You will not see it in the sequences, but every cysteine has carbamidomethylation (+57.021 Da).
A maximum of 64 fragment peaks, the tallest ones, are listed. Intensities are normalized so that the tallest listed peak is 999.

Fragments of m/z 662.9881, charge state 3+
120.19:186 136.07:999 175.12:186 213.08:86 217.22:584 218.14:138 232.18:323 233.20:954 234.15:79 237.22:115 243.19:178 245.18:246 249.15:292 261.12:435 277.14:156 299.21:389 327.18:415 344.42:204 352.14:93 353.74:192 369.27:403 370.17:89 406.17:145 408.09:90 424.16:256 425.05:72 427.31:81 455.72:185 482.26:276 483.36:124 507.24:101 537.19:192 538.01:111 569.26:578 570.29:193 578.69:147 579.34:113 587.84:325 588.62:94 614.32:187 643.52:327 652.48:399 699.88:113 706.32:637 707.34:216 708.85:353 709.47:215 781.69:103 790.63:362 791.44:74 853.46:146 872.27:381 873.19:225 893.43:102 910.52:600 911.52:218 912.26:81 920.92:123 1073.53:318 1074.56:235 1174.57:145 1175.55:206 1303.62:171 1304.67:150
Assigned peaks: 175.12 is y1+ +R, 232.18 is y2+ +G, 369.27 is y3+ +H, 482.26 is y4+ +I, 569.26 is y5+ +S, 706.32 is y6+ +H, 353.74 is y6++, 853.46 is y7+ +F, 427.31 is y7++, 910.52 is y8+ +G, 455.72 is y8++, 1073.53 is y9+ +Y, 537.19 is y9++, 1174.57 is y10+ +T, 587.84 is y10++, 1303.62 is y11+ +E, 652.48 is y11++, 708.85 is y12++ +L, 790.63 is y13++ +Y, 872.27 is y14++ +Y, 920.92 is y15++ +P, 614.32 is y15+++, 245.18 is b2+ +FP, 408.09 is b3+ +Y, 352.14 is y3-NH3+, 893.43 is y8-NH3+, 699.88 is y12-H2O++, 217.22 is a2+, 120.19 is Imm-F, 136.07 is Imm-Y, 370.17 is y3+ isotope, 570.29 is y5+ isotope, 707.34 is y6+ isotope, 911.52 is y8+ isotope, 1074.56 is y9+ isotope, 1304.67 is y11+ isotope
Best hit: FPYYLETYGFHSIHGR, 99%
PTMs: none
Mass error: +0.0 ppm
Precursor neutral mass: 1985.942 Da

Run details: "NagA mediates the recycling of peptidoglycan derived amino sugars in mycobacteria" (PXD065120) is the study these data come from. Source organism: Mycolicibacterium smegmatis. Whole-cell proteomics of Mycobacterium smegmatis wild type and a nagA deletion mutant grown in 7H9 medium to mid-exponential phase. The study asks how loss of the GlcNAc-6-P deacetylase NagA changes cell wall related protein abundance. Sample details: material: whole cells; medium: Middlebrook 7H9; time: mid-exponential phase (OD600 0.8); genotype: wild type. Enzyme used for proteolysis: trypsin. Instrument | Orbitrap Fusion. Fragment m/z values are accurate only to about 0.5.